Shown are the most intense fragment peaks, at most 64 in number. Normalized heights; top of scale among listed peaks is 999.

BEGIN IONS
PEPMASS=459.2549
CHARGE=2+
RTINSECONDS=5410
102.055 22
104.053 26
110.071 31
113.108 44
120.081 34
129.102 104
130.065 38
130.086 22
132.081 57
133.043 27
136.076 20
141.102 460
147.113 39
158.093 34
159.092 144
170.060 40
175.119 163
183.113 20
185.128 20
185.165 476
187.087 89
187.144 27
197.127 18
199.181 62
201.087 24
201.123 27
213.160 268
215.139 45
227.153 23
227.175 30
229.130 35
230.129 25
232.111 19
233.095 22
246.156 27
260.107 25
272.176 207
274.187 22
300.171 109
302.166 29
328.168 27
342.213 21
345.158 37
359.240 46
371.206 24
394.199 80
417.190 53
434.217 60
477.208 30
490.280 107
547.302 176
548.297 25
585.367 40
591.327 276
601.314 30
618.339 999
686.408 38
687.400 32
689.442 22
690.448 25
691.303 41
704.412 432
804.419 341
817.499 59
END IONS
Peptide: IWAIC(cam)VR
Probability: 99%
PTMs: carbamidomethylation on C5; Precursor mass error: -0.1 ppm; Share of listed intensity explained: 43%; Bonds covered: 6 of 6; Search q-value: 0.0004; Protein: Carnitine O-palmitoyltransferase 1, muscle isoform (Cpt1b, Q924X2); Location: 151-157; Taxon: Mus musculus; Neutral mass: 916.495 Da
Fragment ions: 133.043 imm(C(cam)), 158.093 y1-17, 159.092 imm(W), 175.119 y1, 185.128 int AI, 232.111 int C(cam)V-28, 260.107 int C(cam)V, 272.176 a2, 274.187 y2, 300.171 b2, 345.158 int AIC(cam), 371.206 b3, 394.199 y6-17^2, 417.190 y3-17, 434.217 y3, 547.302 y4, 601.314 y5-17, 618.339 y5, 804.419 y6
Probably co-isolated: VLLTMIAR (2+), giving 213.160 b2, 246.156 y2, 359.240 y3, 490.280 y4, 591.327 y5, 704.412 y6, 817.499 y7

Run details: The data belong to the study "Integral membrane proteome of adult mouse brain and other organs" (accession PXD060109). Taxon: Mus musculus. Sample conditions: genotype: wild type; material: skeletal muscle; extract: integral membrane fraction (carbonate-extracted); time: adult. Proteolysis: trypsin.